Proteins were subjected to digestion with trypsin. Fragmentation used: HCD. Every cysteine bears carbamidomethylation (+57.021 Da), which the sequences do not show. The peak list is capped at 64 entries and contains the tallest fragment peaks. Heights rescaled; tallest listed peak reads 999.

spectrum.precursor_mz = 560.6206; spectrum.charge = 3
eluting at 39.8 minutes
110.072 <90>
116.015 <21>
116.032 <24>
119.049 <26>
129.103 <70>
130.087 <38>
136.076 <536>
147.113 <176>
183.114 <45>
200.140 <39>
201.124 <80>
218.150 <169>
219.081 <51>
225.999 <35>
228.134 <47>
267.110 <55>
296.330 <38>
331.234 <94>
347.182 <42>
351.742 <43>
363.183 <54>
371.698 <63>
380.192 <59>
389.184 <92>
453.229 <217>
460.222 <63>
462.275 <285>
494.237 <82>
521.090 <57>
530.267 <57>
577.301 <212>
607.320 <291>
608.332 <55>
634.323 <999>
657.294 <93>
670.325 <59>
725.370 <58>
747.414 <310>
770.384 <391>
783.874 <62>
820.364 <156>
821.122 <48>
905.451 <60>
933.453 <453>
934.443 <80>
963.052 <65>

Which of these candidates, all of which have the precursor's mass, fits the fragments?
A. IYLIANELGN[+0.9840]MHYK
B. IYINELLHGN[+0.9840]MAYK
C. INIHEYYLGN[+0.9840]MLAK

Select C (INIHEYYLGN[+0.9840]MLAK).

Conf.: 99%
Fragment matches:
imm H 110.072
y1-18 129.103
y1-17 130.087
imm Y 136.076
y1 147.113
a2 200.140
y2-17 201.124
y2 218.150
b2 228.134
int(HE) 267.110
y3 331.234
int(IHE) 380.192
y4 462.275
int(NIHE) 494.237
y5 577.301
b5 607.320
y6 634.323
y11^2 670.325
y7 747.414
b6 770.384
a7 905.451
b7 933.453